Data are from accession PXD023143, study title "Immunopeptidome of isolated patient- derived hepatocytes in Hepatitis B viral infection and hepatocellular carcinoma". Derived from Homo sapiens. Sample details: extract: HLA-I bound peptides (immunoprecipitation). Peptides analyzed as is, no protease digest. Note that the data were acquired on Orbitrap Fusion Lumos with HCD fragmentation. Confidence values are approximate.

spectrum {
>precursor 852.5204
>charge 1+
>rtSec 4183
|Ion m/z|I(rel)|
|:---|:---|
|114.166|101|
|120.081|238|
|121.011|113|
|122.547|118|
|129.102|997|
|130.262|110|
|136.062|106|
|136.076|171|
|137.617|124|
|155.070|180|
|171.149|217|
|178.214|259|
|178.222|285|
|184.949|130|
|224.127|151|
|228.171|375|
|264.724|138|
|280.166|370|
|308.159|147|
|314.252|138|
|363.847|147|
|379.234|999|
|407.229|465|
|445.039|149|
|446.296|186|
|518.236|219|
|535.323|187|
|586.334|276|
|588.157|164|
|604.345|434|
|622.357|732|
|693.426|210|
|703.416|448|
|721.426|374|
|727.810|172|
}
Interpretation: [-17.0265]-QPVVKSVL, 99%
Calculated monoisotopic mass: 851.5117 Da | Precursor mass error: +1.7 ppm | Matched intensity: 47% | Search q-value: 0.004 | From protein: Doublecortin domain-containing protein 2 (DCDC2, Q9UHG0) | Residues: 13-20 | Taxon: Homo sapiens | Precursor neutral mass: 851.513 Da | Residues the ladder does not order: Q1-V3
Fragment assignments: 280.166: a3; 308.159: b3; 379.234: a4; 407.229: b4; 446.296: y4; 535.323: b5; 604.345: b6-H2O; 622.357: b6; 693.426: a7; 703.416: b7-H2O; 721.426: b7